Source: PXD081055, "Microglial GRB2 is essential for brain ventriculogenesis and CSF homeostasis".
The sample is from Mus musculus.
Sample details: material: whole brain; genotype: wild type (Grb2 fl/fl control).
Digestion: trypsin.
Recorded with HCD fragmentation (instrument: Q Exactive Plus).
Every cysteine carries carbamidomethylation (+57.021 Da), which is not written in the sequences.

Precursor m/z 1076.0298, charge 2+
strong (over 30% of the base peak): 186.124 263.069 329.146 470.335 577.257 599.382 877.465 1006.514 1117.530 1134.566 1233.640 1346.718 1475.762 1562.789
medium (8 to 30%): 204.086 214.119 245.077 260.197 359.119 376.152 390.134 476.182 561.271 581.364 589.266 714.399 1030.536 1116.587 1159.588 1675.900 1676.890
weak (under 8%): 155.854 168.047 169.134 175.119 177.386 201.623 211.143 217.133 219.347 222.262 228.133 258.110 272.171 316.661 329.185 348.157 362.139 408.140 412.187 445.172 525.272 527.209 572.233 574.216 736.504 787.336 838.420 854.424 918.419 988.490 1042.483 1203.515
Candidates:
1) NVDM(ox)LSELVQEYDEPILK: 0.99
Modifications: oxidation on M4
Molecular formula: C94H151N21O34S
Calculated monoisotopic mass: 2150.0453 Da
Bond coverage: 14 of 17
Residues whose order the peaks leave open: N1-V2, P15-I16, L17-K18
Assigned peaks:
470.34 y4
1562.79 y13
1233.64 y10
1134.57 y9
1346.72 y11
599.38 y5
1117.53 y9-NH3
1006.51 y8
329.15 b3
1475.76 y12
263.07 int DM(ox)
186.12 a2
877.47 y7
260.20 y2
476.18 b4
1676.89 y14 13C
214.12 b2
581.36 y5-H2O
1675.90 y14
245.08 int DE
589.27 b5
714.40 y6
376.15 int DM(ox)L
561.27 a5
787.34 b7-H2O
918.42 b8
988.49 y8-H2O
408.14 int EYD
228.13 int VQ
362.14 int VDM(ox)
412.19 b4-CH4SO
258.11 int QE
854.42 b8-CH4SO
211.14 int PI
572.23 b5-NH3
348.16 int M(ox)LS